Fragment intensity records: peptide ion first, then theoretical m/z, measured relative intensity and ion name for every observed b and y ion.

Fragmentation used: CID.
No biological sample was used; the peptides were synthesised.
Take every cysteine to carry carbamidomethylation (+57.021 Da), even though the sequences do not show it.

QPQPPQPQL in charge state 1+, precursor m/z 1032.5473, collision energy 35
357.21 8 y3
451.23 9 b4
485.27 1 y4
548.28 21 b5
582.32 3 y5
676.34 5 b6
679.38 100 y6
773.39 1 b7
807.44 8 y7
901.45 2 b8
904.49 1 y8

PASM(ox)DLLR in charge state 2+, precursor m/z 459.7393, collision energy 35
169.10 22 b2
175.12 11 y1
256.13 7 b3
288.20 7 y2
332.18 2 y5++
375.69 5 y6++
401.29 33 y3
403.16 7 b4
411.21 5 y7++
516.31 12 y4
518.19 21 b5
631.28 3 b6
663.35 11 y5
744.36 6 b7
750.38 100 y6
821.42 33 y7

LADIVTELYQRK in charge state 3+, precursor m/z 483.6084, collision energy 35
147.11 1 y1
152.11 1 y2++
185.13 9 b2
216.14 1 y3++
297.67 1 y4++
300.16 4 b3
303.21 1 y2
354.21 1 y5++
413.24 2 b4
418.73 5 y6++
469.26 7 y7++
512.31 1 b5
518.79 16 y8++
575.33 12 y9++
594.34 1 y4
613.36 1 b6
632.85 100 y10++
651.86 1 b11++
668.37 54 y11++
707.42 1 y5
742.40 1 b7
836.46 1 y6
855.48 1 b8
937.51 1 y7

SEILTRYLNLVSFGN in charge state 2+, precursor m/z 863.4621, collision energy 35
330.17 1 b3
337.15 6 y3
424.18 32 y4
432.23 1 b7++
443.25 1 b4
523.25 13 y5
544.30 1 b5
545.80 1 b9++
591.82 1 y10++
602.34 5 b10++
636.34 8 y6
642.34 1 y11++
651.87 6 b11++
695.39 4 b12++
698.88 1 y12++
700.40 6 b6
750.38 16 y7
755.42 1 y13++
768.92 3 b13++
797.44 9 b14++
863.46 1 y8
976.55 28 b8
1026.53 3 y9
1090.59 14 b9
1182.63 1 y10
1203.67 30 b10
1283.67 2 y11
1302.74 100 b11
1389.77 12 b12
1396.76 1 y12
1509.84 1 y13
1536.84 1 b13
1593.86 1 b14
1638.89 1 y14

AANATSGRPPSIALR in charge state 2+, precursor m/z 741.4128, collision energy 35
257.12 4 b3
288.20 1 y2
328.16 4 b4
359.24 3 y3
365.19 1 b8++
377.23 3 y7++
429.21 3 b5
455.29 3 y8++
462.24 1 b10++
472.32 3 y4
483.80 3 y9++
505.75 1 b11++
516.24 1 b6
527.31 3 y10++
559.36 2 y5
562.30 2 b12++
573.26 1 b7
577.84 2 y11++
597.81 5 b13++
613.35 5 y12++
654.36 2 b14++
656.41 5 y6
670.38 5 y13++
705.89 4 y14++
729.36 48 b8
753.46 100 y7
826.42 1 b9
909.56 1 y8
923.47 1 b10
966.58 1 y9
1010.50 3 b11
1053.62 2 y10
1123.59 6 b12
1154.66 1 y11
1194.62 9 b13
1225.70 1 y12
1307.71 27 b14
1339.74 1 y13

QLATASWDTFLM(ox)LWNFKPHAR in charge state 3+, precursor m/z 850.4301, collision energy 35
242.15 1 b2
246.16 3 y2
313.19 3 b3
378.22 2 y6++
383.21 2 y3
414.23 3 b4
435.24 7 y7++
480.27 18 y4
485.27 3 b5
528.28 9 y8++
572.30 5 b6
584.82 5 y9++
608.36 13 y5
658.34 4 y10++
714.88 19 y11++
755.43 5 y6
758.38 10 b7
788.42 12 y12++
838.94 94 y13++
869.47 6 y7
873.41 5 b8
974.46 4 b9
989.49 55 y15++
1035.51 8 b17++
1055.55 7 y8
1084.04 3 b18++
1119.05 23 y18++
1152.57 4 b19++
1154.57 100 y19++
1168.64 6 y9
1188.09 12 b20++
1211.11 3 y20++
1234.61 2 b11
1315.67 3 y10
1381.65 1 b12
1428.76 1 y11
1494.73 1 b13